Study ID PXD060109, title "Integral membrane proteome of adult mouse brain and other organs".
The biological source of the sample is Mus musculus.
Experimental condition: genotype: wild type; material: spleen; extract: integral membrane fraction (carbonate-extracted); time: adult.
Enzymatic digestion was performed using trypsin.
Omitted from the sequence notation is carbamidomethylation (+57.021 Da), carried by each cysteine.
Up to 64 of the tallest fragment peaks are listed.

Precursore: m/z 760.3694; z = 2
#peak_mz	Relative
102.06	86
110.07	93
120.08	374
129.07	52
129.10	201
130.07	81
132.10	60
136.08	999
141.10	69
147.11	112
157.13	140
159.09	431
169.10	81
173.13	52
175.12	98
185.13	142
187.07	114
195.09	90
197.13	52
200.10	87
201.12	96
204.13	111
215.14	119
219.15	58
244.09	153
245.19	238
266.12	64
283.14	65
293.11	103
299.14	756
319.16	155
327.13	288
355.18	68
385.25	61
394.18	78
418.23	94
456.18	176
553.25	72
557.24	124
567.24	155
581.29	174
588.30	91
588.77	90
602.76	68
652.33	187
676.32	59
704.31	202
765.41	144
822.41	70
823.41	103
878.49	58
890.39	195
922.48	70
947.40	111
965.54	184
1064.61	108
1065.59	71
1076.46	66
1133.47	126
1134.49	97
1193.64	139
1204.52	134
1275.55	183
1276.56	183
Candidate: GHAQYFWGEGAALL, secure, 99%
Modifications: none; Molecular formula: C72H98N18O19; Mass error: -0.9 ppm; Explained intensity: 45%; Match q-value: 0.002; From protein: Ly6g6f protein (Ly6g6f, B2RXM6); Species: Mus musculus; Observed mass: 1518.724 Da; Termini: one end was not made by the enzyme
Fragment matches:
* 132.10 = y1 +L
* 245.19 = y2 +L
* 195.09 = b2 +GH
* 266.12 = b3 +A
* 394.18 = b4 +Q
* 557.24 = b5 +Y
* 704.31 = b6 +F
* 890.39 = b7 +W
* 1076.46 = b9 +GE
* 1133.47 = b10 +G
* 567.24 = b10^2
* 1204.52 = b11 +A
* 602.76 = b11^2
* 1275.55 = b12 +A
* 200.10 = internal GAA
* 244.09 = internal GEG
* 102.06 = immonium E
* 110.07 = immonium H
* 120.08 = immonium F
* 136.08 = immonium Y
* 159.09 = immonium W
* 1276.56 = b12 iso1